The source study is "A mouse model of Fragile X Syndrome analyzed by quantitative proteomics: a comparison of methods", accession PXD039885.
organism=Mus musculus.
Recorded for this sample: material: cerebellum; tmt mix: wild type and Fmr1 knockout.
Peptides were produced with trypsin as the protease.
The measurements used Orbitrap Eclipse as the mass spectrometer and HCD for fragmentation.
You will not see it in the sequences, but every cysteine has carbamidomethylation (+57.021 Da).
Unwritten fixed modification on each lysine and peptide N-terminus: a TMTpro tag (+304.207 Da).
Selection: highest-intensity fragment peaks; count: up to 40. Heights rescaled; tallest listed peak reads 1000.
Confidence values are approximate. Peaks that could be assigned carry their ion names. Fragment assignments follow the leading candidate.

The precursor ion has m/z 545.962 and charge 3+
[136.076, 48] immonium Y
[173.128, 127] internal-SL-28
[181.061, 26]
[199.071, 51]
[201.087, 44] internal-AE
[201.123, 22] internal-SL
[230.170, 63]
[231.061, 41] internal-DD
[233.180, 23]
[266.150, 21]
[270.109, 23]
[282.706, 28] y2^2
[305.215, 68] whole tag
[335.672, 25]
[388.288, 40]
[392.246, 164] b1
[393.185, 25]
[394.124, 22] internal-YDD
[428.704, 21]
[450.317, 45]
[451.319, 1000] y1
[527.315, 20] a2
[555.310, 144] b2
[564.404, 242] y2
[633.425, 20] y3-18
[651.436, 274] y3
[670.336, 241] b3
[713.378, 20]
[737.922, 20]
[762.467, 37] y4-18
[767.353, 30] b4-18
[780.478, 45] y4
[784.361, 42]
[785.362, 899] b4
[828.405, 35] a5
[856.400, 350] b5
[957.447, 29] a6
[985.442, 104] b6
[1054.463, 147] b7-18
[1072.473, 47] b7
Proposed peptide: SYDDAESLK
ID confidence: almost certain, 99%
Alternative assignments: nothing close
Modified residues: only the fixed ones
Chemical formula: C59[13C]14H116N12[15N]4O25
Monoisotopic mass: 1634.8649 Da
Intensity explained: 90%
Cleavages seen: 8 of 8
Precursor neutral mass: 1634.864 Da